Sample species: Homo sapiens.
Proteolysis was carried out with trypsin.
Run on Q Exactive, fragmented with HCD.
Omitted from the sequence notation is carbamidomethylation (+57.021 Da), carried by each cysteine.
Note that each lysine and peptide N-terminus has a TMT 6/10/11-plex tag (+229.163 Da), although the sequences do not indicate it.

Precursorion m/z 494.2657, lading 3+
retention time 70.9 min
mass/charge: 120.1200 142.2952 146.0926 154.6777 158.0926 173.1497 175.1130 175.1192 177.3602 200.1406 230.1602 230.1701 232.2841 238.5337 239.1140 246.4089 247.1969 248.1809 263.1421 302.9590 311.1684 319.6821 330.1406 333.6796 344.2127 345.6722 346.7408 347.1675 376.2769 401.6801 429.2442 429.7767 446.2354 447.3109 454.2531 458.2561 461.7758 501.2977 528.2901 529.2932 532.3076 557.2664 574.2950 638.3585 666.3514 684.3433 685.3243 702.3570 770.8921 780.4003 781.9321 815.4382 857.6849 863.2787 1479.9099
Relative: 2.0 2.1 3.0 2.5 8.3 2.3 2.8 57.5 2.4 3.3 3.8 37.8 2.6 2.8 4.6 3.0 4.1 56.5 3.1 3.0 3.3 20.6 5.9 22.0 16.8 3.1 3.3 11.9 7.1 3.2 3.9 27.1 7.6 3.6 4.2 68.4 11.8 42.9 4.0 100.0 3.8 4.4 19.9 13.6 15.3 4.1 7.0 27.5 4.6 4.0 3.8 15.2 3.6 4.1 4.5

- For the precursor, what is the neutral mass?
  1479.775 Da, from (m/z − 1.00728) × 3.

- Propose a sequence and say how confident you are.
    NNAHIQQVGDR	very high, 99%

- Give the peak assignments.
  529.2932 (b(3)); 458.2561 (b(2)); 175.1192 (y(1)); 501.2977 (a(3)); 230.1701 (intact tag); 702.3570 (y(6)); 333.6796 (b(4)(2+)); 574.2950 (y(5)); 344.2127 (b(1)); 666.3514 (b(4)); 815.4382 (y(7)); 638.3585 (a(4)); 347.1675 (y(3)); 158.0926 (y(1)-NH3); 446.2354 (y(4)); 685.3243 (y(6)-NH3); 330.1406 (y(3)-NH3); 557.2664 (y(5)-NH3); 454.2531 (b(6)(2+)); 684.3433 (y(6)-H2O)

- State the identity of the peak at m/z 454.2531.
  m/z 454.2531 = b(6)(2+); the first 6 residues (NNAHIQ), charge 2+.

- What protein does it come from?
  Clathrin heavy chain 2 (CLTCL1, P53675), residues 1194 to 1204; number of other genes with the same peptide: 1.

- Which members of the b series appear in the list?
  b1, b2, b3, b4 and b6.